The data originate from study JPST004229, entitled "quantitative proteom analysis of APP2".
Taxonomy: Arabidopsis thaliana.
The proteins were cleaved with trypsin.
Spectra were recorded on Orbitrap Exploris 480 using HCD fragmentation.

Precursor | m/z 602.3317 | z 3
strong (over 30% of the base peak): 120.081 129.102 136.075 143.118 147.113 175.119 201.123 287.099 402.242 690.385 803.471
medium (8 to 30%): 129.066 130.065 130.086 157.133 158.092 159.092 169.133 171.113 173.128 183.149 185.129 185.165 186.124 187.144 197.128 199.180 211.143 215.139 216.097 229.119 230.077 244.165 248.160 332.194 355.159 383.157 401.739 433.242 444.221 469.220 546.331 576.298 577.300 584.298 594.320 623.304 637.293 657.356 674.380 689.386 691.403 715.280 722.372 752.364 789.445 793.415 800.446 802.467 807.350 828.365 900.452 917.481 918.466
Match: LKDTIFAVNEQLTNAK - good, 90%
PTMs: none | Calculated mass: 1803.9731 Da | Error: +0.1 ppm | Matched intensity: 31% | Backbone bonds with an ion: 7 of 15 | Neutral mass: 1803.973 Da | Residues whose order the peaks leave open: L1-A7, N9-E10, N14-A15
What each peak is:
m/z 129.102: y1-H2O
m/z 120.081: imm F
m/z 147.113: y1
m/z 201.123: y2-NH3
m/z 433.242: y4
m/z 546.331: y5
m/z 130.086: y1-NH3
m/z 917.481: y8
m/z 789.445: b7
m/z 674.380: y6
m/z 900.452: y8-NH3
m/z 332.194: y3
m/z 657.356: y6-NH3